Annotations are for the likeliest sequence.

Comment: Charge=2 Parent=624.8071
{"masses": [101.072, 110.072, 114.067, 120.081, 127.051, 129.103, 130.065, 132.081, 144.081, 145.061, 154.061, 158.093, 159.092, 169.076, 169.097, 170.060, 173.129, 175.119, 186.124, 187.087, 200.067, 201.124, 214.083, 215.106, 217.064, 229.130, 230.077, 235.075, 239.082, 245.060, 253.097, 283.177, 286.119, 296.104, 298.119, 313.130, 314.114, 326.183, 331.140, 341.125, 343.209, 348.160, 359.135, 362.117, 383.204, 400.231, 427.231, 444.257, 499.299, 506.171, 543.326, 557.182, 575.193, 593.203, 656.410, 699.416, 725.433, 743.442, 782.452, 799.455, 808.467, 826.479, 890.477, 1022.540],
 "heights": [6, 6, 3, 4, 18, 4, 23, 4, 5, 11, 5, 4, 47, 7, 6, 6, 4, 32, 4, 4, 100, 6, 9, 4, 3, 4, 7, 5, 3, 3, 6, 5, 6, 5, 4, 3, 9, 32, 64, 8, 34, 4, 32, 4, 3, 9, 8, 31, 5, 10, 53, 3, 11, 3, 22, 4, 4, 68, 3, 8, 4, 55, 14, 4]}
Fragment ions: 175.119 = y(1), 343.209 = y(3), 444.257 = y(4), 543.326 = y(5), 656.410 = y(6), 743.442 = y(7), 890.477 = y(8), 359.135 = b(2), 506.171 = b(3), 593.203 = b(4), 158.093 = y(1)-NH3, 229.130 = y(2)-NH3, 326.183 = y(3)-NH3, 427.231 = y(4)-NH3, 725.433 = y(7)-H2O, 826.479 = y(8)-CH4SO, 341.125 = b(2)-H2O, 575.193 = b(4)-H2O, 145.061 = a(1), 331.140 = a(2), 169.097 = internal-PA, 173.129 = internal-SI-CO, 201.124 = internal-SI, 217.064 = internal-M(ox)S-H2O, 235.075 = internal-M(ox)S, 348.160 = internal-M(ox)SI, 159.092 = imm(W)
Likeliest peptide: (cam)-DWM(ox)SIVTPAR
How sure: 0.65
Could also be: D(cam)WM(ox)SIVTPAR - 0.10; something unlisted - 0.25
Observed mass: 1247.600 Da

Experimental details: Sampled organism(s): Rattus norvegicus. Recorded for this sample: method: nanoLC-MS/MS, data-dependent acquisition, label-free. Digested with trypsin.